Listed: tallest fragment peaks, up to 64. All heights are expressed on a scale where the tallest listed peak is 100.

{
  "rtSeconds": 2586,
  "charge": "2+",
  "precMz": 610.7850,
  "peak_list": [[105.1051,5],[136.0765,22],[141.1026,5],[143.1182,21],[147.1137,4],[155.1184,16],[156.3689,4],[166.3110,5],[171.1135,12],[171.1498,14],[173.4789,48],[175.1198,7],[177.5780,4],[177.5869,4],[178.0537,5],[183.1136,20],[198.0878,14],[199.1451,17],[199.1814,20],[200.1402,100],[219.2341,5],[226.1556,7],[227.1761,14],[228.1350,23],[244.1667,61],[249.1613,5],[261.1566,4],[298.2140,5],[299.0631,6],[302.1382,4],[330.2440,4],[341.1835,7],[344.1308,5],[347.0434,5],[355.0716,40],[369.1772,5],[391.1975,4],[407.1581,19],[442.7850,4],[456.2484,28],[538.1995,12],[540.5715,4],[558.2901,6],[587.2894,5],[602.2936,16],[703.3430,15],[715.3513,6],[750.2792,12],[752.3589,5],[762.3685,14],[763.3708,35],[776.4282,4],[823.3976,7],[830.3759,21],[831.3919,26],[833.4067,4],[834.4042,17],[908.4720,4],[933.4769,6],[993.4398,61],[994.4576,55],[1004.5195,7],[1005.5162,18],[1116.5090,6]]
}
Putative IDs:
1. NIYDQMPDPK	0.99
PTMs: none
Theoretical neutral mass: 1219.5543 Da
Intensity explained: 40%
Cleavages seen: 7 of 9
Taxon: Nitratidesulfovibrio vulgaris
Measured neutral mass: 1219.555 Da
Identified fragments:
- imm(Y), 136.08
- y1, 147.11
- a2, 200.14
- y2-H2O, 226.16
- b2, 228.14
- y2, 244.17
- y3-H2O, 341.18
- internal-MPD, 344.13
- b3, 391.20
- internal-YDQ, 407.16
- y4, 456.25
- internal-YDQM, 538.20
- y5, 587.29
- y6, 715.35
- y7, 830.38
- y8, 993.44

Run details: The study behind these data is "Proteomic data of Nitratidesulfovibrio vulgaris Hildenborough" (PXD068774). The sample originates from Nitratidesulfovibrio vulgaris str. Hildenborough. Conditions of this sample: strain: Hildenborough DSM 644; material: whole cell pellet; treatment: no sulfamethoxazole; dose: 0 µM; medium: hydrogen, acetate, sulfate; time: day 31, late stationary phase; extract: tryptic digest of crude extract. The proteins had been digested by trypsin. Note that the data were acquired on Orbitrap Fusion with HCD fragmentation.